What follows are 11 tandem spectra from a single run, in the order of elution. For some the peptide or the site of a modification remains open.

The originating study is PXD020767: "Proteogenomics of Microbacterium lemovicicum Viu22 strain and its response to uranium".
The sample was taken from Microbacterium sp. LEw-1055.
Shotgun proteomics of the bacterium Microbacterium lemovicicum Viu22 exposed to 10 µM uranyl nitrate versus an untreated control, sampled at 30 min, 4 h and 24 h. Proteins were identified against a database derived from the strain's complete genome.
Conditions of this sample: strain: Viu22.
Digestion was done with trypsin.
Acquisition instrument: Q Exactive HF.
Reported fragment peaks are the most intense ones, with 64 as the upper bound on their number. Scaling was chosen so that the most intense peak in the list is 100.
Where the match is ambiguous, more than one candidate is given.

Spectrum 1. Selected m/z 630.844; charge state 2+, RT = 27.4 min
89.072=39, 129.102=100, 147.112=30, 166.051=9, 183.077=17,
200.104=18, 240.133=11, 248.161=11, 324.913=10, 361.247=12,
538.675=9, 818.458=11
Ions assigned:
129.102,y1-H2O
147.112,y1
200.104,b2
183.077,b2-NH3
361.247,y3
818.458,y8
248.161,y2
First choice: AQKDASVAELTK, probability 0.90
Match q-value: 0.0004

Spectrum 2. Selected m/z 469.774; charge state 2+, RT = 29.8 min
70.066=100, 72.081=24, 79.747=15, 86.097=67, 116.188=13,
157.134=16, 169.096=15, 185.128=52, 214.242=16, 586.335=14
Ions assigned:
70.066,immonium P
86.097,immonium L/I
185.128,b2
157.134,a2
169.096,internal-AP
586.335,y6
First choice: IAAPATAAPR, probability 0.60

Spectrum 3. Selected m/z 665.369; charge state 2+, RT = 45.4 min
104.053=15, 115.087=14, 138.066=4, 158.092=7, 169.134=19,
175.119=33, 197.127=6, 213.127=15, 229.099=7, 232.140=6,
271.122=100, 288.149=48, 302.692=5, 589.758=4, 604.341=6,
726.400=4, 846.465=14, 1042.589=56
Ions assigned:
271.122,b2-NH3
1042.589,y10
288.149,b2
175.119,y1
169.134,internal-PV-CO
104.053,immonium M
846.465,y8
158.092,y1-NH3
197.127,internal-PV
604.341,y6
726.400,b6
First choice: MRPVIESTAGIR, probability 0.90
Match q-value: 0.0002

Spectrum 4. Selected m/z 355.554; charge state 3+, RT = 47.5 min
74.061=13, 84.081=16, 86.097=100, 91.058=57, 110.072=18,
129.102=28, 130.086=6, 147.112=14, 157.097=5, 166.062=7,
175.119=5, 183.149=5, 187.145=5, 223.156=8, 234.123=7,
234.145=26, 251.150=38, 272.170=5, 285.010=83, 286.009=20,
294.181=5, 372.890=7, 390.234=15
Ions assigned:
86.097,immonium L/I
251.150,b2
129.102,y1-H2O
234.145,y2
110.072,immonium H
84.081,immonium K-NH3
390.234,y4
147.112,y1
74.061,y1²⁺
223.156,a2
130.086,y1-NH3
157.097,internal-GV
272.170,y8³⁺
First choice: LHPITLGVSK, probability 0.90
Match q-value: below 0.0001

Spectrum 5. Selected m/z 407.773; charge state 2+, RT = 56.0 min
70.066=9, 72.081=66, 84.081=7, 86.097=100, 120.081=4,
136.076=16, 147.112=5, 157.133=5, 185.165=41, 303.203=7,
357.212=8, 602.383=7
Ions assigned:
86.097,immonium L/I
72.081,immonium V
185.165,a2
357.212,internal-SVIG
84.081,immonium K-NH3
602.383,y6
303.203,y3
147.112,y1
First choice: VISVIGVK, probability 0.90
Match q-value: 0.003

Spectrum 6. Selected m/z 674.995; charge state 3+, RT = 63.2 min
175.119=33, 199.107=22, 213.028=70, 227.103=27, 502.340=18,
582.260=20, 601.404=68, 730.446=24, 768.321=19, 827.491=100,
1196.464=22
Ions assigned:
827.491,y7
601.404,y5
175.119,y1
227.103,internal-PE
730.446,y6
199.107,internal-PT
1196.464,b12
582.260,b6
768.321,b8
502.340,y4
First choice: SSNHGVEGPTDDPEVLTLR, probability 0.90
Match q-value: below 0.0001

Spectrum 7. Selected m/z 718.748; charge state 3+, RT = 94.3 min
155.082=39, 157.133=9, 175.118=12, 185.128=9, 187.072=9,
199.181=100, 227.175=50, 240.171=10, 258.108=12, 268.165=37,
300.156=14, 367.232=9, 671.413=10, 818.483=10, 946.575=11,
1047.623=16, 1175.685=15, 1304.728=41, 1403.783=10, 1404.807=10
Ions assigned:
199.181,a2
227.175,b2
1304.728,y11
155.082,internal-PG
268.165,internal-PGL
1047.623,y9
1175.685,y10
300.156,internal-LAD
258.108,internal-EQ
175.118,y1
946.575,y8
1403.783,y12
671.413,y6
818.483,y7
185.128,internal-LA
367.232,internal-PGLV
157.133,internal-LA-CO
First choice: LLADAPGLVEQTKFNVVLAR, probability 0.90
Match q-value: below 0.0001

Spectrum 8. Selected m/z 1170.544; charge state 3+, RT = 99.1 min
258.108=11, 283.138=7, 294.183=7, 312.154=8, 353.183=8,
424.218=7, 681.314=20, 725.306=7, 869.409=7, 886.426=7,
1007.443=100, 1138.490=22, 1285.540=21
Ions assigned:
1007.443,y9
1138.490,y10
1285.540,y11
258.108,b2
312.154,internal-PVD
353.183,b3-H2O
294.183,internal-PPV
424.218,b4-H2O
725.306,y6
886.426,b9
283.138,internal-PGQ
869.409,b9-NH3
First choice: EQIAASANTPVDAPPVTNGDYIFMPGQNGYEDK, probability 0.60

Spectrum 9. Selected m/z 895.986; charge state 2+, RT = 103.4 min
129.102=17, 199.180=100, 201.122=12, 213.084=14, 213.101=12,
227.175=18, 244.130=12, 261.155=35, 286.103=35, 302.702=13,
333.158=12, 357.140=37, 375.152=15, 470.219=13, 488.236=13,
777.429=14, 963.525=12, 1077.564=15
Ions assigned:
199.180,a2
261.155,y2
227.175,b2
129.102,y1-H2O
1077.564,y10
375.152,internal-SDTA
777.429,y7
333.158,internal-ANF
963.525,y9
244.130,y2-NH3
201.122,internal-IS
First choice: LISDTAINSVANFALNK, probability 0.90
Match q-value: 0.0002

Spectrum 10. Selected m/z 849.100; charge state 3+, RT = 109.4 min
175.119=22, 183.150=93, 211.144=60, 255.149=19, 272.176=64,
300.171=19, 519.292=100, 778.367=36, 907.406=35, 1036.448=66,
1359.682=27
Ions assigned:
519.292,y5
183.150,internal-PL-CO
1036.448,y10
272.176,a2
211.144,internal-PL
778.367,y8
907.406,y9
1359.682,y13
175.119,y1
300.171,b2
First choice: WLETAGVNTLTPLIEESGDGTVSR, probability 0.90
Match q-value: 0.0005

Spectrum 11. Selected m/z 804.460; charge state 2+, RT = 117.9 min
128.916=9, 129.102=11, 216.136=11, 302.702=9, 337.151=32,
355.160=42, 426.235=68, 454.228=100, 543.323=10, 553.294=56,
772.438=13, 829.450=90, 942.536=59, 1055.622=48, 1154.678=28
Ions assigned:
454.228,b5
829.450,y9
426.235,a5
942.536,y10
553.294,b6
1055.622,y11
355.160,b4
337.151,b4-H2O
1154.678,y12
772.438,y8
543.323,y5
First choice: (pyro)-QVSGVVLLGSAATLGPR, probability 0.90
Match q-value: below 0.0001